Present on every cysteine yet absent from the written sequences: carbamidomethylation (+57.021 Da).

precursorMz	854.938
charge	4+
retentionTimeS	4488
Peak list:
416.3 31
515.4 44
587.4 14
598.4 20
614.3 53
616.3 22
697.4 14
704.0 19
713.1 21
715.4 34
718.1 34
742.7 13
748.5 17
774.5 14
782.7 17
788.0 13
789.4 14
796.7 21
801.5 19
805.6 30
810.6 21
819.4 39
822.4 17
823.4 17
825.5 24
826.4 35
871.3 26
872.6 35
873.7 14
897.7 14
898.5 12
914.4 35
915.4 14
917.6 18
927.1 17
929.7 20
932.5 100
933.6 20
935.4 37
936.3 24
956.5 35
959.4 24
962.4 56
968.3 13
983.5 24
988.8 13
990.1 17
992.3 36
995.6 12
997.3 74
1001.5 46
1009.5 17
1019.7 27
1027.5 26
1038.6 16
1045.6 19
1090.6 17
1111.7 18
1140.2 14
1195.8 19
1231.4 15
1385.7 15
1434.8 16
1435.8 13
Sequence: YTLEQALLSASQEIEMNADNPAAIQTVVLQR [0.99]
Mods: none | Theoretical neutral mass: 3415.7293 Da | Intensity explained: 56% | Order not shown by the fragments: Y1-L7, S11-E13, D19-N20, P21-A22, I24-Q25, L29-R31
Marked peaks: 416.3 is y(3); 515.4 is y(4); 598.4 is y(11)++; 614.3 is y(5); 697.4 is y(6)-H2O; 713.1 is y(13)++; 715.4 is y(6); 748.5 is y(14)++; 801.5 is b(7)-H2O; 805.6 is y(15)++; 819.4 is b(7); 825.5 is y(7)-H2O; 871.3 is y(16)++; 914.4 is b(8)-H2O; 915.4 is b(8)-H2O 13C; 932.5 is b(8); 933.6 is b(8) 13C; 935.4 is y(17)++; 956.5 is y(8); 992.3 is y(18)++; 997.3 is b(18)++; 1019.7 is b(9); 1027.5 is y(9); 1045.6 is b(19)-H2O++; 1090.6 is b(10); 1111.7 is b(20)++ or y(20)-H2O++; 1195.8 is y(11) or b(22)++; 1231.4 is b(23)++; 1434.8 is b(13); 1435.8 is b(13) 13C

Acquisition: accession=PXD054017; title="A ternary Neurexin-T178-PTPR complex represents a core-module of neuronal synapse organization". Species listed for the study: Mus musculus and Rattus norvegicus. Recorded for this sample: material: brain membrane fraction; treatment: affinity purification with anti-NRX1A; method: Orbitrap Elite, CID top10. Digest: trypsin. Acquired with CID fragmentation. MS2 resolution: low (0.5 m/z tolerance).